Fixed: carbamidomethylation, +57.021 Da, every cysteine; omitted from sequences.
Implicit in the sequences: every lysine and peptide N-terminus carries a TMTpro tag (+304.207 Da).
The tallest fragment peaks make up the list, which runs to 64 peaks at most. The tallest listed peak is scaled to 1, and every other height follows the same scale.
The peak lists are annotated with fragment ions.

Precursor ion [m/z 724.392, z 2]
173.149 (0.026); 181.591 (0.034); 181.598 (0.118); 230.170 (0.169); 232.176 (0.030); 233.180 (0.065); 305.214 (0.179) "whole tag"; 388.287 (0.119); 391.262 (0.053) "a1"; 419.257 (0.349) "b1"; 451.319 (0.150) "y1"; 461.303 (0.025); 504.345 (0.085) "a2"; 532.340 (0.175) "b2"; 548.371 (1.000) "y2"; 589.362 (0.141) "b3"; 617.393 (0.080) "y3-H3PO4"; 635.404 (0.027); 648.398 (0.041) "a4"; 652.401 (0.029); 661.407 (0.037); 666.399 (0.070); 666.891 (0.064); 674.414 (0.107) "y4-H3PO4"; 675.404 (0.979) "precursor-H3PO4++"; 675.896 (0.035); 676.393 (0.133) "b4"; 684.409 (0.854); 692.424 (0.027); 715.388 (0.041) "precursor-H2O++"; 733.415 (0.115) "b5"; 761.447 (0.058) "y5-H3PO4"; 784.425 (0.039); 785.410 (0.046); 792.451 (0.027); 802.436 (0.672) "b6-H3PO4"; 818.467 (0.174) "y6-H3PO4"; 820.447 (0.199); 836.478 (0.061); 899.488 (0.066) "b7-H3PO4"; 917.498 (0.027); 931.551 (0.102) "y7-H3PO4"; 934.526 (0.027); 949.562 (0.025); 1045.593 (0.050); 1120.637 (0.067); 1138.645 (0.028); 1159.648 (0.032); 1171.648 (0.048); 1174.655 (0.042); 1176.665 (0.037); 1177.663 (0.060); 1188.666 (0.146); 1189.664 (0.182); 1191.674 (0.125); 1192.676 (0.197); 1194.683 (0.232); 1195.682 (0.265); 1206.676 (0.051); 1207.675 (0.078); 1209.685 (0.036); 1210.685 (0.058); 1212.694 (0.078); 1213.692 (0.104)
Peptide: NLGSGS(ph)PK - 90%
Modified residues: phosphorylation on S6; Elemental formula: C47[13C]14H105N12[15N]4O21P; Calculated mass: 1446.7729 Da; Bonds covered: 7 of 7; Measured neutral mass: 1446.769 Da

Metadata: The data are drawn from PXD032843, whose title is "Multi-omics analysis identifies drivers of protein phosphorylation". Source organism: Mus musculus. Experimental condition: strain: Collaborative Cross strains (mixed in multiplex); material: heart; treatment: fasted 6 hours; extract: Fe-NTA phosphopeptide enrichment; multiplexed samples: male and female mice of 58 Collaborative Cross strains plus pooled reference. Cleaved with trypsin. The fragmentation method was HCD.